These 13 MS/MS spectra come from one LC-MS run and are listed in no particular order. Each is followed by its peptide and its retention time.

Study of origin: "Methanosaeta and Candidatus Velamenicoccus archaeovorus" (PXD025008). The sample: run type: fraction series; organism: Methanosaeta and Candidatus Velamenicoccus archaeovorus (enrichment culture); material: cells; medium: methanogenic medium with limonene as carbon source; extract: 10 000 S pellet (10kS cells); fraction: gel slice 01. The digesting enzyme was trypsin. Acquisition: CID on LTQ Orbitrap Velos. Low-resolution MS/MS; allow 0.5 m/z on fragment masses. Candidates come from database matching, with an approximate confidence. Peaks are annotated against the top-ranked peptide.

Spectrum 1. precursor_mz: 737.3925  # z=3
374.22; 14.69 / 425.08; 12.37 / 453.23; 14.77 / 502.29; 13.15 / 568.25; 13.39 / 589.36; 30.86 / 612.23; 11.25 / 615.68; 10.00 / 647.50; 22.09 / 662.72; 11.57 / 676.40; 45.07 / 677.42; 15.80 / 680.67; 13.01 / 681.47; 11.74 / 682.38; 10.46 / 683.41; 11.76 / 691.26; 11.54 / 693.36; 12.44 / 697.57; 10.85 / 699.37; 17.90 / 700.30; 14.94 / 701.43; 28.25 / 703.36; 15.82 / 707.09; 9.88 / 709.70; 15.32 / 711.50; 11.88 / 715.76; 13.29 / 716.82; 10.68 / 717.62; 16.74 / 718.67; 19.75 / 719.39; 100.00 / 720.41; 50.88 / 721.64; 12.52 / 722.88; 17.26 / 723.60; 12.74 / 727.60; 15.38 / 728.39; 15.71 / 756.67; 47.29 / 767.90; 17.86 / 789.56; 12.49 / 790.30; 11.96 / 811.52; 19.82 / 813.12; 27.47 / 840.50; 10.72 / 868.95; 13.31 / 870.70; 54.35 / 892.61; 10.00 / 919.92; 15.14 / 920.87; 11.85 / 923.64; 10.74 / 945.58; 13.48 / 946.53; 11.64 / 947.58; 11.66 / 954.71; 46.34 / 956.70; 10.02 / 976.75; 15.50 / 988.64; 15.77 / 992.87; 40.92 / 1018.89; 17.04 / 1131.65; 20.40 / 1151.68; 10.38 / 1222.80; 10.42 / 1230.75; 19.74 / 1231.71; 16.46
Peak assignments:
ion	m/z
y3 +AQR	374.22
y4 +Q	502.29
y5 +S	589.36
y6 +S	676.40
y7 +I	789.56
y9 +AQ	988.64
y14^2	756.67
y15^2 +L	813.12
y16^2 +D	870.70
y17^2 +V	919.92
y18^2 +L	976.75
b6	699.37
b11	1222.80
b12^2 +A	647.50
b13^2 +Q	711.50
b14^2 +I	767.90
b15^2 +S	811.52
b18^2 +SQA	954.71
b19^2 +Q	1018.89
b4-18	453.23
b5-18	568.25
y6 iso1	677.42
Top candidate: EELVDLPAELIAQISSQAQR - 99%
Recorded at 76.1 min

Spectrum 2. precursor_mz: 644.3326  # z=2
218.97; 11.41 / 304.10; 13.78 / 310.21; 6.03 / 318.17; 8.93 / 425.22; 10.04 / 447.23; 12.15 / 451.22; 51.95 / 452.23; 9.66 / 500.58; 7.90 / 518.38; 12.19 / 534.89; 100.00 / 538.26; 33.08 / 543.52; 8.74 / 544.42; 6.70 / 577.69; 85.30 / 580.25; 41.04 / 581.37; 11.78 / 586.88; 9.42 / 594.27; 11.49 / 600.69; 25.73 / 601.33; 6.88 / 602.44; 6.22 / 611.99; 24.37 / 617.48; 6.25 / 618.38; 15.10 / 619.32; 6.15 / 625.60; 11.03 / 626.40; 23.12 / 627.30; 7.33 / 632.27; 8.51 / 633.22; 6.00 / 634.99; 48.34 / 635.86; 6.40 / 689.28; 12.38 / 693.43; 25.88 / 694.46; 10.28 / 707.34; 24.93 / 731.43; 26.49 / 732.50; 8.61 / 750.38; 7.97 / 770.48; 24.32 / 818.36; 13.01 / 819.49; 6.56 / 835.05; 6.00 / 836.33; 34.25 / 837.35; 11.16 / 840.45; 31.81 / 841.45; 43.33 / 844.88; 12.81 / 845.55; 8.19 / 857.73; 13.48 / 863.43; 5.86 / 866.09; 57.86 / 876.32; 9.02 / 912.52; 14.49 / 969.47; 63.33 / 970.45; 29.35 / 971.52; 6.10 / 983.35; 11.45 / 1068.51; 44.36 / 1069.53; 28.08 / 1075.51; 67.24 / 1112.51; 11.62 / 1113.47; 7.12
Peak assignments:
ion	m/z
y2 +YK	310.21
y3 +D	425.22
y4 +I	538.26
y6 +MT	770.48
y7 +A	841.45
y8 +A	912.52
y9 +Y	1075.51
b4	447.23
b5 +A	518.38
b7 +MT	750.38
b8 +I	863.43
b8-18	845.55
prec-18^2	634.99
Top candidate: LVYAAMTIDYK - 90%
Recorded at 49.3 min

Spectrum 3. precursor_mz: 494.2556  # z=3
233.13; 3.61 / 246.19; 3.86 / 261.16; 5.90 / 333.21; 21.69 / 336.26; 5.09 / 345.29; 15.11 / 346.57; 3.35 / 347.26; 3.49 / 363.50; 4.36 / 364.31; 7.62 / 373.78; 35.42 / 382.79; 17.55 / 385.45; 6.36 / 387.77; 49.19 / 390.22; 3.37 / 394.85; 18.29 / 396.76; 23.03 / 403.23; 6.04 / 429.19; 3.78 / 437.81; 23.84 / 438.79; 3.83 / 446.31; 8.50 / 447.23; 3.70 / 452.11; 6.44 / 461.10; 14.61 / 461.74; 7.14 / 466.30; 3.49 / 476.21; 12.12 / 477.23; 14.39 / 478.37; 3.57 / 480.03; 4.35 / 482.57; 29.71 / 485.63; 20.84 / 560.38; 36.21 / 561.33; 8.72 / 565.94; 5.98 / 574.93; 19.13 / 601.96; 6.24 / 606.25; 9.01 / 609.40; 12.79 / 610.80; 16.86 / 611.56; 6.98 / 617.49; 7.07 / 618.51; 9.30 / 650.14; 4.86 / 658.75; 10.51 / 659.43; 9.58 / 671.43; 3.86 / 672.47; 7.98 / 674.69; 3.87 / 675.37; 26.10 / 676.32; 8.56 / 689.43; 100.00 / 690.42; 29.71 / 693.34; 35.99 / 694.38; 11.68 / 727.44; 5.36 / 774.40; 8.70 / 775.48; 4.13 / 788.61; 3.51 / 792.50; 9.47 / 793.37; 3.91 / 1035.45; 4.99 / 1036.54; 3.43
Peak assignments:
ion	m/z
y2 +VK	246.19
y3 +S	333.21
y4 +I	446.31
y5 +N	560.38
y6 +E	689.43
y6^2	345.29
y7 +V	788.61
y7^2	394.85
y11^2	610.80
b2 +IF	261.16
b3 +E	390.22
b5 +TD	606.25
b6 +S	693.34
b6^2	347.26
b7 +V	792.50
b7^2	396.76
b9 +EN	1035.45
b10^2 +I	574.93
b11^2 +S	618.51
y6-18	671.43
y6-18^2	336.26
b7-18	774.40
b7-18^2	387.77
b10-18^2	565.94
b11-18^2	609.40
a2	233.13
b6-18 or y12-18^2	675.37
y5 iso1	561.33
y6 iso1	690.42
b6 iso1	694.38
b7-18 iso1	775.48
b7 iso1	793.37
b9 iso1	1036.54
Top candidate: IFETDSVENISVK - 99%
Recorded at 47.1 min

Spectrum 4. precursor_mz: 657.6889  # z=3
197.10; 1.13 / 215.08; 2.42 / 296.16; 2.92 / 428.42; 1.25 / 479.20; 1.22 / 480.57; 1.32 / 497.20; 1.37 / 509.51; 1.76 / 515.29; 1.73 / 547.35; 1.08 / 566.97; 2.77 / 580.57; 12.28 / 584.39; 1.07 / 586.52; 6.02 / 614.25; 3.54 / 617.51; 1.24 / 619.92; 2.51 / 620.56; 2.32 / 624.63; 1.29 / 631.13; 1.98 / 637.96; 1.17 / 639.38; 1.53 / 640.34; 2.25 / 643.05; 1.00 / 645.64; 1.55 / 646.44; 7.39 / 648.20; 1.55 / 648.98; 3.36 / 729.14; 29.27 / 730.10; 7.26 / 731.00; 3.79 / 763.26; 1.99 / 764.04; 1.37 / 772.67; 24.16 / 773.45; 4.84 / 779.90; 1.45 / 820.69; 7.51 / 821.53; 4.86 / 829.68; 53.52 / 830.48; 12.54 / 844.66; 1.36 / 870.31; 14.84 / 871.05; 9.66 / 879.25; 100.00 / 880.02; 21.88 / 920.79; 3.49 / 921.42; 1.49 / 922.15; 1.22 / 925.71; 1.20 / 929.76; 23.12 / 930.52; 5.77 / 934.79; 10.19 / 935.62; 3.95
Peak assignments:
ion	m/z
y10^2	566.97
y13^2 +PVQ	729.14
y14^2 +S	772.67
y15^2 +N	829.68
y16^2 +V	879.25
y16^3	586.52
y17^2 +T	929.76
b2 +IT	215.08
b12^2	648.98
y16-18^3	580.57
b3-18	296.16
y16-18^2 or y16-17^2	870.31
Top candidate: ITVNSPVQGDVWKEGLTK - 99%
Recorded at 48.0 min

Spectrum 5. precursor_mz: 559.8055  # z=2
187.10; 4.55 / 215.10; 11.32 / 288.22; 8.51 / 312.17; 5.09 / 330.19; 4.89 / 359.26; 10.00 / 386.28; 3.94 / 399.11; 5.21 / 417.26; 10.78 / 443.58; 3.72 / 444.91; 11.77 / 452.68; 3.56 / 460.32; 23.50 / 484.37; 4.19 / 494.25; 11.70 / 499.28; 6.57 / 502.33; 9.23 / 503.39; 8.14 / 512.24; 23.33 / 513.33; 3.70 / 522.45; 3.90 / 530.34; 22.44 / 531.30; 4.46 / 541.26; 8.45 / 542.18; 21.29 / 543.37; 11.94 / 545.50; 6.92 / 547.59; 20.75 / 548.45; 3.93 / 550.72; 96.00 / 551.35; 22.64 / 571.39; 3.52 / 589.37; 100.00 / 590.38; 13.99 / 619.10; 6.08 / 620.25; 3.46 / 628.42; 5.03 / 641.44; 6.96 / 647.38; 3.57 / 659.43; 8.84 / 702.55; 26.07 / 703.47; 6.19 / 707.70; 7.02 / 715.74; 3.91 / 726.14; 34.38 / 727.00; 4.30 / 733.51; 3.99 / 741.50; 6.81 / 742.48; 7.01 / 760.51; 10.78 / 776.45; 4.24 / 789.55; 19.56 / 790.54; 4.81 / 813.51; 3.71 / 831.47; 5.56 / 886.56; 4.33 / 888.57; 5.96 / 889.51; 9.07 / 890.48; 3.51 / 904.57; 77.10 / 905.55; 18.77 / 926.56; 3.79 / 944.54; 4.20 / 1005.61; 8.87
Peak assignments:
ion	m/z
y2 +LR	288.22
y3 +A	359.26
y4 +T	460.32
y5 +E	589.37
y6 +I	702.55
y7 +S	789.55
y8 +D	904.57
y9 +T	1005.61
b2 +LT	215.10
b3 +D	330.19
b4 +S	417.26
b5 +I	530.34
b6 +E	659.43
b7 +T	760.51
b8 +A	831.47
b9 +L	944.54
y5-18	571.39
y8-18	886.56
b3-18	312.17
b5-18	512.24
b6-18	641.44
b7-18	742.48
b8-18	813.51
b9-18	926.56
a5	502.33
prec-18^2	550.72
b5-18 iso1	513.33
b5 iso1	531.30
y5 iso1	590.38
y6 iso1	703.47
y7 iso1	790.54
y8 iso1	905.55
Top candidate: LTDSIETALR - 99%
Recorded at 39.8 min

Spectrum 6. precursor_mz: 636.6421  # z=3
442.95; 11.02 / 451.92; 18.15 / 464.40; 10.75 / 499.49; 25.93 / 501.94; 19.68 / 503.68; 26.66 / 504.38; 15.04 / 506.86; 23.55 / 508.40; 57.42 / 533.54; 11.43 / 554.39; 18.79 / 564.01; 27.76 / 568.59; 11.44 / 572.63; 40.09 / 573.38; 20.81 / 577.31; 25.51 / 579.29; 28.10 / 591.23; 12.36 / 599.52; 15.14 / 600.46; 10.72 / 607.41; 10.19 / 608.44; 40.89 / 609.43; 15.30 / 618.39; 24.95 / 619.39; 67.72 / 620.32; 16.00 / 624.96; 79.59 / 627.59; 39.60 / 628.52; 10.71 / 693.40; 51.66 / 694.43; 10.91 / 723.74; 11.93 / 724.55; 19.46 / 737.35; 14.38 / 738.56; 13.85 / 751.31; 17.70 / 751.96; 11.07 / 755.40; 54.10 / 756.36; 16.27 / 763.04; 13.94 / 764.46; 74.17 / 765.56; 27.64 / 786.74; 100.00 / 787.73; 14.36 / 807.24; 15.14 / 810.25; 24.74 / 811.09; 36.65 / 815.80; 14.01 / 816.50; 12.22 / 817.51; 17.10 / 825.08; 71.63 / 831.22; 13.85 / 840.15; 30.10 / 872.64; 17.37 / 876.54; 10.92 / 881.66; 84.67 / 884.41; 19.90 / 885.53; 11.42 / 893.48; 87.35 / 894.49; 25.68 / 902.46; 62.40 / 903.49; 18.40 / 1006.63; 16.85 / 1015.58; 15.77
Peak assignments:
ion	m/z
y4	464.40
y5 +D	579.29
y6 +N	693.40
y7 +A	764.46
y8 +E	893.48
y9 +L	1006.63
y10^2 +F	577.31
y14^2	763.04
y16^2 +PG	840.15
b8	755.40
b9 +F	902.46
b9^2	451.92
b10 +L	1015.58
b10^2	508.40
b11^2 +E	572.63
b12^2 +A	608.44
b15^2 +NDG	751.31
b16^2 +F	825.08
b17^2 +L	881.66
b8-18	737.35
b9-18	884.41
y6 iso1	694.43
b8 iso1	756.36
y7 iso1	765.56
b9-18 iso1	885.53
y8 iso1	894.49
b9 iso1	903.49
Top candidate: QTPGDQGAFLEANDGFLK - 99%
Recorded at 57.8 min

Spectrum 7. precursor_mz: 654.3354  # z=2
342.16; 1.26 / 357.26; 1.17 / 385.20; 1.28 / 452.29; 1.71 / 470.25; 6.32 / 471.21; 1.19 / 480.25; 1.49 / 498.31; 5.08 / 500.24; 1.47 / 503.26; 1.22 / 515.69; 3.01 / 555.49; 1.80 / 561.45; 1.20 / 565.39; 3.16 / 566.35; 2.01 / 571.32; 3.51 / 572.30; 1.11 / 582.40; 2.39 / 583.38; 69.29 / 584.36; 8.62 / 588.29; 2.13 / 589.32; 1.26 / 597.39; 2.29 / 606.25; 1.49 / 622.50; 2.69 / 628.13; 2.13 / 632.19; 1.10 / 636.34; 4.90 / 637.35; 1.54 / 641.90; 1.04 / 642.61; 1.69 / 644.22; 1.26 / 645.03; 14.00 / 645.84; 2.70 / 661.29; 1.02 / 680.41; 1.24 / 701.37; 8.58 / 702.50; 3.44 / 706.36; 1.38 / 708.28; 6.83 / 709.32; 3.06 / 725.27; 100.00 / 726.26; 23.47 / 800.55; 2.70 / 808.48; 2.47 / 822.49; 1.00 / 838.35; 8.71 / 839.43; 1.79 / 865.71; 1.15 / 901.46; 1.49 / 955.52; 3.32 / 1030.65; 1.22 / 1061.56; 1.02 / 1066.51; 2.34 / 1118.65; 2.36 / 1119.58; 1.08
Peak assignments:
ion	m/z
y5	628.13
y6 +P	725.27
y7 +L	838.35
y9 +DL	1066.51
b4	470.25
b5 +L	583.38
b7 +PQ	808.48
b8 +M[+15.9949]	955.52
b9 +Y	1118.65
y6-17	708.28
b5-18	565.39
prec-18^2	645.03
b4 iso1	471.21
b5 iso1	584.36
y6-17 iso1	709.32
y6 iso1	726.26
y7 iso1	839.43
b9 iso1	1119.58
Top candidate: LKDLLPQM[+15.9949]YGN - 99%
Recorded at 41.9 min

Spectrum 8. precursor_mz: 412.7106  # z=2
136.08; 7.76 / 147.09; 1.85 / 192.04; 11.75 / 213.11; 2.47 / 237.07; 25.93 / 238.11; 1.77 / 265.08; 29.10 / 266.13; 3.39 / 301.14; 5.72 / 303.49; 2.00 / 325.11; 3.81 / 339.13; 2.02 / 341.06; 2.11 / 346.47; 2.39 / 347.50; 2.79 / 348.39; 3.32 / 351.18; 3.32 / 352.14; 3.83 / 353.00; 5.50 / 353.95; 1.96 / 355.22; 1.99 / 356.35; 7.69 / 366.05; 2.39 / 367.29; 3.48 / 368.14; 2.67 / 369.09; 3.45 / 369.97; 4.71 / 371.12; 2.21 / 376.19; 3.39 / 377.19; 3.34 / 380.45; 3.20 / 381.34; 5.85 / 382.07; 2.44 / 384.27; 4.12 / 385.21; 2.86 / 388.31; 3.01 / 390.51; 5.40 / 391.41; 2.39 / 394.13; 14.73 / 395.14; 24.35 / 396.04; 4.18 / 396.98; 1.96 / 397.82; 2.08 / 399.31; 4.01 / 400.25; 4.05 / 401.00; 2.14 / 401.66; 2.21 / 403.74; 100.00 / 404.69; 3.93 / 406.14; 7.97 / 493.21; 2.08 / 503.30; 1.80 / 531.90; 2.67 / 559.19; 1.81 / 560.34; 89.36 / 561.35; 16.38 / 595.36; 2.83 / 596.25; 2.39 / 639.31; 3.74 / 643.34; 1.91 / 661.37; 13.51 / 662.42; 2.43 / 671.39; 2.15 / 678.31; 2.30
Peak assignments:
ion	m/z
y1 +K	147.09
y3 +QI	388.31
y5 +GD	560.34
y6 +T	661.37
b2 +YT	265.08
b6	678.31
a2	237.07
prec-18^2	403.74
y5 iso1	561.35
y6 iso1	662.42
Top candidate: YTGDQIK - 95%
Recorded at 12.5 min

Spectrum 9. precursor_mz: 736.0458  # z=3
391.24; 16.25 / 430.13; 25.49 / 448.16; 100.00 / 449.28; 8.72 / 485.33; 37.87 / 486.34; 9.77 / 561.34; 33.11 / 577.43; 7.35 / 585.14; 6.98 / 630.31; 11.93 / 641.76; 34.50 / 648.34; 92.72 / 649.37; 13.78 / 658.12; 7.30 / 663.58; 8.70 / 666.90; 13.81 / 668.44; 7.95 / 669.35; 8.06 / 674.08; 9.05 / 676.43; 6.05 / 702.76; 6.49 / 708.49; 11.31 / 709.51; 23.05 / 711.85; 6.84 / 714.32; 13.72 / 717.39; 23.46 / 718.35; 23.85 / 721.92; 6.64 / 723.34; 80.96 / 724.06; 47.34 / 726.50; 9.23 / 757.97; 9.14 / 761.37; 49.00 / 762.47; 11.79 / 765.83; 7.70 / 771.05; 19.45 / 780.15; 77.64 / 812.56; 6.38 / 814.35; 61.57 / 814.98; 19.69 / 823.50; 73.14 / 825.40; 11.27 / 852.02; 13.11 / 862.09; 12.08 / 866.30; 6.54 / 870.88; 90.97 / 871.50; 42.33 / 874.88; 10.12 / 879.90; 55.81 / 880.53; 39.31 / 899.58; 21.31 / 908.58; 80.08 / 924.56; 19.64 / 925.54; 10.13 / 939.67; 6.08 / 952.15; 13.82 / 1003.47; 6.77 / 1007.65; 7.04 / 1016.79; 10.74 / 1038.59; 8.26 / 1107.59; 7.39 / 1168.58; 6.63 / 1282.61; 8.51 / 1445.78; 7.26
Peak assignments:
ion	m/z
y3 +SER	391.24
y4 +G	448.16
y5 +L	561.34
y6 +S	648.34
y7 +I	761.37
y8 +Y	924.56
y10 +DE	1168.58
y10^2	585.14
y15^2	874.88
y16^2 +E	939.67
y17^2 +Q	1003.47
y17^3	669.35
b7	812.56
b9 +II	1038.59
b10^2 +D	577.43
b11 +E	1282.61
b12 +Y	1445.78
b12^2	723.34
b13^2 +I	780.15
b14^2 +S	823.50
b15^2 +L	879.90
b16^2 +G	908.58
b17^2 +S	952.15
b18^2 +E	1016.79
y6-18	630.31
b13-18^2	771.05
b16-18^2	899.58
b18-18^2	1007.65
b11^2 or y11^2	641.76
y4 iso1	449.28
y6 iso1	649.37
y7 iso1	762.47
Top candidate: SLQEPEKIIDEYISLGSER - 99%
Recorded at 72.6 min

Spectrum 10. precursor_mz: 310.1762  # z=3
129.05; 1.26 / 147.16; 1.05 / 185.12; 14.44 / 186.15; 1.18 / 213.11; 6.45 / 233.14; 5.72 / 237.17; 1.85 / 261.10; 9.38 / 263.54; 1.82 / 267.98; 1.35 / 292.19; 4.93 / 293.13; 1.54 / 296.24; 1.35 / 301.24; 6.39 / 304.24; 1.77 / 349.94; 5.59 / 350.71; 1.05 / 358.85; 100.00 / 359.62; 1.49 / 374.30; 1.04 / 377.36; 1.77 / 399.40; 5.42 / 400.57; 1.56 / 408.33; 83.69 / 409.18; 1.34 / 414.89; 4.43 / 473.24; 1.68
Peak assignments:
ion	m/z
y5^2	358.85
y6^2 +V	408.33
b2 +LV	213.11
y6-18^2	399.40
a2	185.12
Top candidate: LVDKYYK - 99%
Recorded at 17.7 min

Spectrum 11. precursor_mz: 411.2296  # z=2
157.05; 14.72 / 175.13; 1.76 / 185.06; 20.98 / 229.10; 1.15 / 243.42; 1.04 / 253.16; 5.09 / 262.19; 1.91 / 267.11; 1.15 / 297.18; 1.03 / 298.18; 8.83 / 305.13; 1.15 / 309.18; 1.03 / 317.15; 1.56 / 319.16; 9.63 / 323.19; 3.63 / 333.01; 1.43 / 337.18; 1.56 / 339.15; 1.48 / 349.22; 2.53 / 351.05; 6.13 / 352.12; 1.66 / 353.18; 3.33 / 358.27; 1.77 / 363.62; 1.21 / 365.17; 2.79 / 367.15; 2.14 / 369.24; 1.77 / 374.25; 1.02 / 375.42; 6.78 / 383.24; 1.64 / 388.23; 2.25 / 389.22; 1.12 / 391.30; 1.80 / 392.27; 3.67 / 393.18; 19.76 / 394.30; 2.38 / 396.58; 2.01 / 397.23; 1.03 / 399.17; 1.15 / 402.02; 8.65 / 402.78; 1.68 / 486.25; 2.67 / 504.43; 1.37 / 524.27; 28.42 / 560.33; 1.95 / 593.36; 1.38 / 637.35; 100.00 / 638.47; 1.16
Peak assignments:
ion	m/z
y4	524.27
y5 +L	637.35
y5^2	319.16
b2 +AL	185.06
b3 +L	298.18
y3-17	392.27
a2 or y1-18	157.05
prec-18^2	402.02
y5 iso1	638.47
Top candidate: ALLDFSR - 99%
Recorded at 47.4 min

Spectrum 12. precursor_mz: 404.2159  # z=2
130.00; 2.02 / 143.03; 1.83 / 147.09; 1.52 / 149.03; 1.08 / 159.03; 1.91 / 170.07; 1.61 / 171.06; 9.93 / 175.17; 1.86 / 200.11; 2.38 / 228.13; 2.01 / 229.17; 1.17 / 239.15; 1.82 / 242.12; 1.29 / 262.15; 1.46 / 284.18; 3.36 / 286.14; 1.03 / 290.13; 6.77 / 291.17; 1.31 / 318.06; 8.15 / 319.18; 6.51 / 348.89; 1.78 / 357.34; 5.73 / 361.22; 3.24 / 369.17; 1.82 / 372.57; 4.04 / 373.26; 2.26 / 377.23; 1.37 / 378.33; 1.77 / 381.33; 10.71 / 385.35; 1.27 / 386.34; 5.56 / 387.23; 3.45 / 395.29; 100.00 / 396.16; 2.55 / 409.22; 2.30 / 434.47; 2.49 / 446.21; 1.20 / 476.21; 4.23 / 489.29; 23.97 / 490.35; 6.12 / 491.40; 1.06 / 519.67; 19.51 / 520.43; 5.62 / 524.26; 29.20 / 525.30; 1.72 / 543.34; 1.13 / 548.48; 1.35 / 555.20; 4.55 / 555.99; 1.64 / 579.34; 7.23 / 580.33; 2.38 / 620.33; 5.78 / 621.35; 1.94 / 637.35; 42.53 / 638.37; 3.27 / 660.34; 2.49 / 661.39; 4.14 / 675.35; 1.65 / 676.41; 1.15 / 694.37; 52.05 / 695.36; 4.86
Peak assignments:
ion	m/z
y3 +FDK	409.22
y4 +D	524.26
y5 +I	637.35
y6 +G	694.37
b2 +LG	171.06
b3 +I	284.18
b6 +DFD	661.39
y5-17	620.33
b4-18	381.33
prec-18^2	395.29
y4 iso1	525.30
y5-17 iso1	621.35
y5 iso1	638.37
y6 iso1	695.36
Top candidate: LGIDFDK - 99%
Recorded at 41.1 min

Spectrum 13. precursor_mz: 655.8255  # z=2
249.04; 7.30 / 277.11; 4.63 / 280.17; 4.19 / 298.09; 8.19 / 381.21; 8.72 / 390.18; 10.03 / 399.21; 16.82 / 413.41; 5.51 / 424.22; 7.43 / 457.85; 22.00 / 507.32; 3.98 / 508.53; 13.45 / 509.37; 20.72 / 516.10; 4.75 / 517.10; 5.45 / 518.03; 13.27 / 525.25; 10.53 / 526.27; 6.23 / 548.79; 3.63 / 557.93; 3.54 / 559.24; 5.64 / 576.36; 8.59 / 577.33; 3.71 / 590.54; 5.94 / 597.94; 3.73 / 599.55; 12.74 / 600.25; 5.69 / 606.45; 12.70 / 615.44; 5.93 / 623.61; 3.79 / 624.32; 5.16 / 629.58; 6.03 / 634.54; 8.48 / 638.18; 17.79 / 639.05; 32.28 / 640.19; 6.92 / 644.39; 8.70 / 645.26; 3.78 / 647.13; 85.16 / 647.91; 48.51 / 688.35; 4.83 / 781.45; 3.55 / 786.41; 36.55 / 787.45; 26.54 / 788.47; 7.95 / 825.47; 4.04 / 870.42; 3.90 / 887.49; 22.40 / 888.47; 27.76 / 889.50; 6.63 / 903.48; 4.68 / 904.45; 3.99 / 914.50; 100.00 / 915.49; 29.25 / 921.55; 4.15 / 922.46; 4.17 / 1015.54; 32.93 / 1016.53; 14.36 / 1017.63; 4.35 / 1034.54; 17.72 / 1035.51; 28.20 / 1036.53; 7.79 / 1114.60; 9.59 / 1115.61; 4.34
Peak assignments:
ion	m/z
y3 +NEK	390.18
y4 +W	576.36
y6 +PL	786.41
y7 +T	887.49
y8 +M[+15.9949]	1034.54
y8^2	518.03
y9^2 +Y	599.55
b2 +LY	277.11
b3 +M[+15.9949]	424.22
b4 +T	525.25
b7 +PLW	921.55
b8 +N	1035.51
y4-17	559.24
y7-17	870.42
b4-18	507.32
b7-18	903.48
prec-18^2	647.13
y4 iso1	577.33
b8 iso1	1036.53
Top candidate: LYM[+15.9949]TPLWNEK - 99%
Recorded at 45.5 min